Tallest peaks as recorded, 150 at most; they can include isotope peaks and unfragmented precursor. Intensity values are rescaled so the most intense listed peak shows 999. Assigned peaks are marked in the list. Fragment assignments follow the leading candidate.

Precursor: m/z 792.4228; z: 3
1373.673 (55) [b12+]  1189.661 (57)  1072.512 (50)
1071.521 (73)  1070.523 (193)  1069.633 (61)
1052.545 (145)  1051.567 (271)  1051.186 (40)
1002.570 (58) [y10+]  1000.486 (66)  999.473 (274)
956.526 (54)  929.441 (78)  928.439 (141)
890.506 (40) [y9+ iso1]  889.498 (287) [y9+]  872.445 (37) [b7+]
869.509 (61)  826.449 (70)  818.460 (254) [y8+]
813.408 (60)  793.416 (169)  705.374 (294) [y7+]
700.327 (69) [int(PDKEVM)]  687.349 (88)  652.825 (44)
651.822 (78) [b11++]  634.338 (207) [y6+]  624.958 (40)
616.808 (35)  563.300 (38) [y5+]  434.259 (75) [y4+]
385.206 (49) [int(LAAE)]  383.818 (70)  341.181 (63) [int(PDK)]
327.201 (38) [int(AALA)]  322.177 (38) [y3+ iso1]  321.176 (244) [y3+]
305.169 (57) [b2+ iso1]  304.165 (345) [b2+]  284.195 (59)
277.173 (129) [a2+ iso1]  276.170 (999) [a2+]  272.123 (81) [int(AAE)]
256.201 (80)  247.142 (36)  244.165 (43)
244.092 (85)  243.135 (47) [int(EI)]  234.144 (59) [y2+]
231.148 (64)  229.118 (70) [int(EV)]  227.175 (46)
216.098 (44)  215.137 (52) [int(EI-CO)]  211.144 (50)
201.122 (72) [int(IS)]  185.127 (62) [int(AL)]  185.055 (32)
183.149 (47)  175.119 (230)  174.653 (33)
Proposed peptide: [+57.0215]-VFPDKEVMLDAALALAAEISSK
Certainty: 70%
Next best: none of these (prob. 30%)
Neutral mass: 2374.247 Da

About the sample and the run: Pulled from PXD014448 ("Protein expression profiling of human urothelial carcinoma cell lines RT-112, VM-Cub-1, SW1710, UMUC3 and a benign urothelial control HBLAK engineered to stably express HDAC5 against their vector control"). organism=Homo sapiens. Conditions of this sample: strain: SW1710; material: cultured cells; genotype: HDAC5 overexpression (lentiviral); health: urothelial carcinoma; medium: DMEM GlutaMAX with 10% fetal calf serum. Peptides were generated by digestion with trypsin. Instrument: Q Exactive; fragmentation: HCD.